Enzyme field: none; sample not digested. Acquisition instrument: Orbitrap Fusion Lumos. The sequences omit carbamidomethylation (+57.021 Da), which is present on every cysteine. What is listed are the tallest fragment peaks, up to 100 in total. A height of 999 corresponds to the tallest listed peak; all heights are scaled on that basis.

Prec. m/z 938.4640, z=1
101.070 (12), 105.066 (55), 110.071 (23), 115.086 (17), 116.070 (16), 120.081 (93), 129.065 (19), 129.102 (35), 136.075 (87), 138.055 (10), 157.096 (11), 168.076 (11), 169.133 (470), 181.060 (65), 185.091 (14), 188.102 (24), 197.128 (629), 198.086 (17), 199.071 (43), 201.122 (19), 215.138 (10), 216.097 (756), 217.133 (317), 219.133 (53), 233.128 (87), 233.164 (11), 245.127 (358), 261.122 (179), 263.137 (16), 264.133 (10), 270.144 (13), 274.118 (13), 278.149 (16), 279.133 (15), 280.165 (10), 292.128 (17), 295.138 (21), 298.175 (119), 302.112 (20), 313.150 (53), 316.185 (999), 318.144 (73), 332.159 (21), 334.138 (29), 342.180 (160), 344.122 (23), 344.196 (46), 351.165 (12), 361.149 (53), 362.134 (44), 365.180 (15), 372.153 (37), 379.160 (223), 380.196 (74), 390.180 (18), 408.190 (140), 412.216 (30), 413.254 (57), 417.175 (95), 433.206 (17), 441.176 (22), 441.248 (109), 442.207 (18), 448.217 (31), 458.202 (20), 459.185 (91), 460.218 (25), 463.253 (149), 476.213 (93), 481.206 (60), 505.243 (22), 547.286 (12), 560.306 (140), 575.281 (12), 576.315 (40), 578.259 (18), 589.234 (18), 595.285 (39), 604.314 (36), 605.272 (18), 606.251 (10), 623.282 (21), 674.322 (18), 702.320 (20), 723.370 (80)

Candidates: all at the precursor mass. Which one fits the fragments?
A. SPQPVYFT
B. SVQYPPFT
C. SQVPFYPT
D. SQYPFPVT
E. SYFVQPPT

Option D: SQYPFPVT. Count the b and y ions that match: 2 for A, 1 for B, 3 for C, 9 for D and 0 for E.

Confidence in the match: high, 99%
Ion assignments: 316.185 (y3) | 216.097 (b2) | 197.128 (int(PV)) | 169.133 (int(PV-CO)) | 245.127 (int(PF)) | 217.133 (int(PF-CO)) | 379.160 (b3) | 261.122 (int(YP)) | 342.180 (int(PFP)) | 463.253 (y4) | 560.306 (y5) | 408.190 (int(YPF)) | 298.175 (y3-H2O) | 441.248 (int(PFPV)) | 120.081 (imm F) | 476.213 (b4) | 459.185 (b4-NH3) | 136.075 (imm Y) | 233.128 (int(YP-CO)) | 723.370 (y6) | 219.133 (y2) | 344.196 (int(FPV)) | 595.285 (a5) | 448.217 (a4) | 188.102 (a2) | 505.243 (int(YPFP)) | 623.282 (b5) | 458.202 (b4-H2O) | 702.320 (b6-H2O) | 201.122 (y2-H2O) | 605.272 (b5-H2O) | 292.128 (int(QY)) | 351.165 (a3) | 101.070 (imm Q) | 606.251 (b5-NH3) | 264.133 (int(QY-CO))